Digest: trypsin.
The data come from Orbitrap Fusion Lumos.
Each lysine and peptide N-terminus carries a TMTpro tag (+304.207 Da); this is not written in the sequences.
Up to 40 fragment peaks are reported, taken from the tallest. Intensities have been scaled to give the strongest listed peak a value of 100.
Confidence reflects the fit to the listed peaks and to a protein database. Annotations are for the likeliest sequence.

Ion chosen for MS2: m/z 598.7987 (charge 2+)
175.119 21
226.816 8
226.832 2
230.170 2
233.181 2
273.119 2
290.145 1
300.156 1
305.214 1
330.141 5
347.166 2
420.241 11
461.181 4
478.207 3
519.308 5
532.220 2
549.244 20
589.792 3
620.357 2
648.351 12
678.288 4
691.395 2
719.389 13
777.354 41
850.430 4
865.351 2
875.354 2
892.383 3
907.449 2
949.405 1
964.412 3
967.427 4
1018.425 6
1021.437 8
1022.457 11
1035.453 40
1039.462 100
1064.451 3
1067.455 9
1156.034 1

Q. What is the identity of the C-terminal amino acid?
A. Residue: arginine (R).

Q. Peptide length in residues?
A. Number of residues: 8.

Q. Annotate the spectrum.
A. [(175.119, "y1 +R"), (290.145, "y2 +D"), (347.166, "y3 +G"), (478.207, "y4 +M"), (549.244, "y5 +A"), (678.288, "y6 +E"), (777.354, "y7 +V"), (420.241, "b1 +D"), (519.308, "b2 +V"), (648.351, "b3 +E"), (719.389, "b4 +A"), (850.430, "b5 +M"), (907.449, "b6 +G"), (273.119, "y2-NH3"), (330.141, "y3-NH3"), (461.181, "y4-NH3"), (532.220, "y5-NH3"), (620.357, "a3"), (691.395, "a4"), (589.792, "parent-H2O++"), (300.156, "internal VEA"), (305.214, "cleaved tag")]

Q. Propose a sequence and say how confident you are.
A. DVEAMGDR
Match confidence: firm, 99%
Other possibilities: -

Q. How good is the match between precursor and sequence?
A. Referenced to the computed m/z of 598.7987, the error is +0.1 ppm.

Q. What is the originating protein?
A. Uncharacterized protein (Bd1874, Q6MLX9), residues 74 to 81.

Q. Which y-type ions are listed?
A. y1, y2, y3, y4, y5, y6 and y7.

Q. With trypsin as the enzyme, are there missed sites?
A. Zero.